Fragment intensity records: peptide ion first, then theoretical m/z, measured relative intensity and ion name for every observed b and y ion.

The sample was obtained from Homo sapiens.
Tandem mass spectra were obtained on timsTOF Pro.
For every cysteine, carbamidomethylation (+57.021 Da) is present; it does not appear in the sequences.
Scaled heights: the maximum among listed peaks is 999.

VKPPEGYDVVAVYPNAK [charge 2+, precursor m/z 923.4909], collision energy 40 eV
429.2456,999 = y4; 592.3090,794 = y5; 608.3402,862 = b6; 691.3774,137 = y6; 762.4145,260 = y7;
771.4036,164 = b7; 960.5513,274 = y9; 1075.5782,616 = y10; 1084.5674,493 = b10; 1155.6045,794 = b11;
1254.6729,493 = b12; 1295.6631,397 = y12; 1417.7362,123 = b13; 1618.8112,123 = y15

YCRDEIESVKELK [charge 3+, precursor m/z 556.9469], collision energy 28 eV
260.1969,434 = y2; 389.2395,252 = y3; 517.3344,626 = y4; 527.2189,262 = b8^2+; 595.2293,91 = b4;
616.4028,333 = y5; 673.3698,515 = y11^2+; 703.4349,596 = y6; 705.3219,706 = b11^2+; 724.2719,999 = b5;
761.8640,555 = b12^2+; 832.4775,646 = y7; 837.3560,555 = b6; 945.5615,111 = y8; 966.3986,91 = b7;
1053.4305,91 = b8; 1152.4990,494 = b9

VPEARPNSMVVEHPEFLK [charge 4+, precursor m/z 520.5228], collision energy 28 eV
407.2653,982 = y3; 633.3607,847 = y5; 650.3621,779 = b6; 764.4050,999 = b7; 899.4622,356 = y7;
998.5306,626 = y8

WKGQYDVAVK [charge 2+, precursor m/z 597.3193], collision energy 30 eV
315.1815,211 = b2; 317.2183,309 = y3; 372.2030,242 = b3; 416.2867,299 = y4; 500.2616,113 = b4;
531.3137,180 = y5; 663.3250,134 = b5; 694.3770,232 = y6; 778.3519,134 = b6; 822.4356,103 = y7;
879.4570,999 = y8; 948.4574,170 = b8; 1007.5520,304 = y9; 1047.5258,46 = b9